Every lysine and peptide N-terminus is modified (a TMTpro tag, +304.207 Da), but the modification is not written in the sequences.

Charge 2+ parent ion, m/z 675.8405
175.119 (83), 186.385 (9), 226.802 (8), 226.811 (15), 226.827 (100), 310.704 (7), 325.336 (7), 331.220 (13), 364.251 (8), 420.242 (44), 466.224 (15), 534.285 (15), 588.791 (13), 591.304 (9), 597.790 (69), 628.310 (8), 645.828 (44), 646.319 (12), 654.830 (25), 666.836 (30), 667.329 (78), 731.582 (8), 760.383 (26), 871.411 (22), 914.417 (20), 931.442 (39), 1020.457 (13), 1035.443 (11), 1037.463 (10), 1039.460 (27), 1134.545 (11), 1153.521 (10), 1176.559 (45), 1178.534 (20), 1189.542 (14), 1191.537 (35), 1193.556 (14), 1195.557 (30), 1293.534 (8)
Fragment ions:
  175.119 y1
  331.220 y2
  420.242 b1
  466.224 y7^2
  534.285 b2
  588.791 b7^2
  591.304 y4
  666.836 p-H2O^2
  667.329 p-NH3^2
  760.383 b4
  914.417 y7-NH3
  931.442 y7
  1020.457 b6
  1176.559 b7
Ranked matches:
#1 DNPEMERR - 0.95
Formula: C48[13C]7H92N16[15N]2O19S; Monoisotopic mass: 1349.6682 Da; Share of listed intensity explained: 45%; Bond coverage: 5 of 7; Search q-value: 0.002; Neutral mass: 1349.666 Da; Stretches of unproven order: P3-E4, M5-E6

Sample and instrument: The proteins underwent trypsin digestion. Acquired on Orbitrap Fusion Lumos.